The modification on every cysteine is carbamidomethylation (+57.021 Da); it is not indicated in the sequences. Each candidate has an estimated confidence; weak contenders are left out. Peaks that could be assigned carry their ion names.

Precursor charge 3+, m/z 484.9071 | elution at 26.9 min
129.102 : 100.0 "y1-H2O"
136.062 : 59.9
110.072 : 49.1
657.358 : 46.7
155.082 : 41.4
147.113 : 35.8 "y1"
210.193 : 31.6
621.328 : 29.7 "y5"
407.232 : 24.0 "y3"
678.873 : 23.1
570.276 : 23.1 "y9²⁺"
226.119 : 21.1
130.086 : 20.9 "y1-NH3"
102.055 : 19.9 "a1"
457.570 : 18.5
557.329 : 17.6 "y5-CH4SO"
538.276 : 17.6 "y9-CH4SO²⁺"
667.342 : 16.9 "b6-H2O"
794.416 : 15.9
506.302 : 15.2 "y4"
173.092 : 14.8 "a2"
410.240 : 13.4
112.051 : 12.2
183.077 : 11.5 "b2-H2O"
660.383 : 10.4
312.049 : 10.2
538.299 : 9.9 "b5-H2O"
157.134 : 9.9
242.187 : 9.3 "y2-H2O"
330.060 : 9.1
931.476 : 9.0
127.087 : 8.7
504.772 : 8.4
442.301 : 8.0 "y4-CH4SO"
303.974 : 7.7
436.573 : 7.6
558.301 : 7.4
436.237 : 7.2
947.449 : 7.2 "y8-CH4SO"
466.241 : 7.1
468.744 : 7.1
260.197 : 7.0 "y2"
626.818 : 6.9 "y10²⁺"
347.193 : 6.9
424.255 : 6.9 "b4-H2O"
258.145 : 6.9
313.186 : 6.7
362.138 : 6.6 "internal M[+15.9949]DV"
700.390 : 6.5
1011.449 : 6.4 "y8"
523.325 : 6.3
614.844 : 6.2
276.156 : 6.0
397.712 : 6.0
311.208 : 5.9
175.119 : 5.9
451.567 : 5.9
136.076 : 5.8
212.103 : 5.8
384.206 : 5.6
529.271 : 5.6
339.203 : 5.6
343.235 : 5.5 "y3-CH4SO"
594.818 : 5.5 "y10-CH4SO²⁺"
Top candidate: EALKNEM[+15.9949]DVM[+15.9949]IK
P(correct): 99%
PTMs: oxidation on M7 and oxidation on M10; Monoisotopic mass: 1451.7000 Da; Matched intensity: 44%; Bond coverage: 8 of 11; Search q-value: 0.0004; Protein match: Inositol monophosphatase 1 (Impa1, O55023); Position in protein: 25-36; Protein's organism: Mus musculus; Observed mass: 1451.699 Da; Residues the ladder does not order: E1-A2, N5-M7

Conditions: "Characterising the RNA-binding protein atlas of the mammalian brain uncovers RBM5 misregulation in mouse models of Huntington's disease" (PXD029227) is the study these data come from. This one is from Mus musculus. Sample conditions: material: brain hemisphere dissociated cells; genotype: wild type (R6/2 littermate); treatment: not cross-linked; extract: oligo(dT) pull-down of RNA-bound peptides; method: Q Exactive HF, C18 nanoLC, DDA. Peptides were generated by digestion with trypsin. Precursors were fragmented using HCD.